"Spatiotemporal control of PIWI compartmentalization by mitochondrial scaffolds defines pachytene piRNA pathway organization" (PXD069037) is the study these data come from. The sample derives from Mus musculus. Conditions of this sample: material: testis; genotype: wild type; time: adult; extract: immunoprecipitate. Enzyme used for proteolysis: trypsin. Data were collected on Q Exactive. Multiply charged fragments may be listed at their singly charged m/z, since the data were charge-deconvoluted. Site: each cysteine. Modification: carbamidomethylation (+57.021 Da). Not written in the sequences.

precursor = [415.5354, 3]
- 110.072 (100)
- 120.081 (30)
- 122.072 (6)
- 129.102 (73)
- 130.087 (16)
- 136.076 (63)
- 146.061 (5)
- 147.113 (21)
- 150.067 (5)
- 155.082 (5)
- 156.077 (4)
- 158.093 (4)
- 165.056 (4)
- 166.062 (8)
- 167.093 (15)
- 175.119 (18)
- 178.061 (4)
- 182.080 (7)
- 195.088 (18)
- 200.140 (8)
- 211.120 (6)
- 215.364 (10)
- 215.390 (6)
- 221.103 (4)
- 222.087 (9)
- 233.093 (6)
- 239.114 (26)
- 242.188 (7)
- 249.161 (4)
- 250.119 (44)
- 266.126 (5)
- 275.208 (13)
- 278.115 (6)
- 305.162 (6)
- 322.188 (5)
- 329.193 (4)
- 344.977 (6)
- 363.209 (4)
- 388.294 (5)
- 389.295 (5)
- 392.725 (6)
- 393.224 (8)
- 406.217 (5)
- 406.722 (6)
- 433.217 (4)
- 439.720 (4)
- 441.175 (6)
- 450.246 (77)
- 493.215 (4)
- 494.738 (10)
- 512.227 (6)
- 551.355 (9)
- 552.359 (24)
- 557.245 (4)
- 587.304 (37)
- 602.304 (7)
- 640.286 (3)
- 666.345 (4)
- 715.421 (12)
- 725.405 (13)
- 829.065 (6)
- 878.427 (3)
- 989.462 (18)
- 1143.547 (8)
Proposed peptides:
- THQGSFHGAFR (confident)
Calculated monoisotopic mass: 1243.5847 Da
Share of listed intensity explained: 47%
Cleavages seen: 8 of 10
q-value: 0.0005
Neutral mass: 1243.584 Da
Peptide ends: one end was not made by the enzyme
Order taken from the database: G4-F6
Matched peaks: {"y1": 175.119, "y2": 322.188, "y3": 393.224, "y4": 450.246, "y5": 587.304, "y8": 878.427, "y8²⁺": 439.720, "y10": 1143.547, "b2": 239.114, "y1-NH3": 158.093, "y2-NH3": 305.162, "y4-NH3": 433.217, "y9-NH3": 989.462, "y9-H2O²⁺": 494.738, "b2-H2O": 221.103, "b5-H2O": 493.215, "b6-H2O": 640.286, "a2": 211.120, "internal-HG-CO": 167.093, "internal-HG": 195.088, "internal-HQ": 266.126, "immonium H": 110.072, "immonium F": 120.081}